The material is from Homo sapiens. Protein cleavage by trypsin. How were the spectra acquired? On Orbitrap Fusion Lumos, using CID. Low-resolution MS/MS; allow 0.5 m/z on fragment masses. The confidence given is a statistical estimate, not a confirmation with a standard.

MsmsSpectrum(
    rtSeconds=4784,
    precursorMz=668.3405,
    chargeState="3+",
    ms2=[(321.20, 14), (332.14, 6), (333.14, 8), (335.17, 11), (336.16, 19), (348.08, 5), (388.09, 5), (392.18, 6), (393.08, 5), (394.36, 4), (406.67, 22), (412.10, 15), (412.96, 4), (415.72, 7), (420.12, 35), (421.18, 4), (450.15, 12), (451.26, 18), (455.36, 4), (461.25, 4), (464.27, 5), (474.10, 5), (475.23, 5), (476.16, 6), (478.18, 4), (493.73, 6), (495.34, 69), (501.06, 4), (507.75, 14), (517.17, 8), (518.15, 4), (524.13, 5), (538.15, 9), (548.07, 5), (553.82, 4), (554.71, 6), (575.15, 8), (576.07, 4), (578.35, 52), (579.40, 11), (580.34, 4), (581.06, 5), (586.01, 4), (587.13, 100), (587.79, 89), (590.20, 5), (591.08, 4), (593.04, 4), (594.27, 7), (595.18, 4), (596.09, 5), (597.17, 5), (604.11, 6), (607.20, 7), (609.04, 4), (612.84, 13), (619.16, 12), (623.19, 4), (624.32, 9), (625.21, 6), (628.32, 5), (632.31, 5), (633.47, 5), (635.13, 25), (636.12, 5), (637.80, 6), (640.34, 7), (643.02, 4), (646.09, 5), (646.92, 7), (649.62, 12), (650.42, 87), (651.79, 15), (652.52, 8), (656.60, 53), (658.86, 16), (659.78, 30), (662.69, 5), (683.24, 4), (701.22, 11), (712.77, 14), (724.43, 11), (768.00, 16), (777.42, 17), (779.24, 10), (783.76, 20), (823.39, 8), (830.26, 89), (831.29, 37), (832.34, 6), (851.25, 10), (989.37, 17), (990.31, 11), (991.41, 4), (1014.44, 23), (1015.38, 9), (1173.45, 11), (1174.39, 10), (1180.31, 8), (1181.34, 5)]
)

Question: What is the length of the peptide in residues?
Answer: The peptide has 15 residues.

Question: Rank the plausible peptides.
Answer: (tmtpro)-DPPSEPSPLEAEFQR
ID confidence: almost certain

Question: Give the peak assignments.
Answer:
a1: 392.18
b1: 420.12
b1+i: 421.18
y3: 450.15
y8^2: 495.34
b7^2: 507.75
b2: 517.17
y10-H2O^2: 578.35
y10^2: 587.13
b9^2: 612.84
y5: 650.42
y11^2: 651.79
b4-H2O: 683.24
b4: 701.22
b11^2: 712.77
b12^2: 777.42
y6: 779.24
b5: 830.26
b5+i: 831.29
y8: 989.37
y8+i: 990.31
b7: 1014.44
b7+i: 1015.38
y10: 1173.45

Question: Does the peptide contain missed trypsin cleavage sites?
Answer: None were missed.

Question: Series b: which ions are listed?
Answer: b1, b2, b4, b5, b7, b9, b11 and b12.

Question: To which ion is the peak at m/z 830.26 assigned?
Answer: That's b5 at m/z 830.26, in other words the first 5 residues (DPPSE), charge 1+.